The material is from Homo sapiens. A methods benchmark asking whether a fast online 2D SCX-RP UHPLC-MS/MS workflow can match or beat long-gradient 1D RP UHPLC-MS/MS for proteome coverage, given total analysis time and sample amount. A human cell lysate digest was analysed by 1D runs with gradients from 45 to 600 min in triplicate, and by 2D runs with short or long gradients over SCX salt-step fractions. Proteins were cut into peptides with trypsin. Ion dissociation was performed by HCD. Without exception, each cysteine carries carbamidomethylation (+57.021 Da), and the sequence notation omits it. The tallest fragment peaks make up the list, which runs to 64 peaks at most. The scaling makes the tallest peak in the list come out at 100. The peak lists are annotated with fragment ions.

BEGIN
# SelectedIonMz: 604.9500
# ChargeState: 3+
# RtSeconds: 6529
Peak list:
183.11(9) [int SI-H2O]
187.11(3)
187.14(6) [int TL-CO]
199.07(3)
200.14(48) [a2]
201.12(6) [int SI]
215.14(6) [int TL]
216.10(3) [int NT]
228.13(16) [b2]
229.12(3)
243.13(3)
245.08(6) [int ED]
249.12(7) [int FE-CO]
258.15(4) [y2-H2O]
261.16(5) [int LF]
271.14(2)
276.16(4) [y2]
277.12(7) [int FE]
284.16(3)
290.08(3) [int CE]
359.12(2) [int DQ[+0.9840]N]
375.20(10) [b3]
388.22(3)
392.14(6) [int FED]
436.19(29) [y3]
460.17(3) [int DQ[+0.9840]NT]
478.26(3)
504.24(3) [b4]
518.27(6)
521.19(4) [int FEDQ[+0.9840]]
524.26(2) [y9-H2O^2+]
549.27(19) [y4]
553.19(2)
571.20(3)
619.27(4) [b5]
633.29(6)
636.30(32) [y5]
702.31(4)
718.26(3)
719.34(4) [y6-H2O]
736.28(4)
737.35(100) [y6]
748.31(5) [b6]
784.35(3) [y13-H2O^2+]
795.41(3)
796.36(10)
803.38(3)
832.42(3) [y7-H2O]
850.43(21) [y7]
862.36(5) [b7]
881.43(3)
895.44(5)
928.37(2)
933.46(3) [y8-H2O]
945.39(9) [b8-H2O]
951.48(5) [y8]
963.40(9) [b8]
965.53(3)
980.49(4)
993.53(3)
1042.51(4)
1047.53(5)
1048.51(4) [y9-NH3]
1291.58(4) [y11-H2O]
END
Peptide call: NLFEDQ[+0.9840]NTLTSICEK
Assignment confidence: 90%
Next best: NLFEDQN[+0.9840]TLTSICEK [10%]
Formula: C76H121N19O30S | Theoretical neutral mass: 1811.8247 Da | Error: +1.9 ppm | Matched intensity: 81% | Bond coverage: 12 of 14 | Observed mass: 1811.828 Da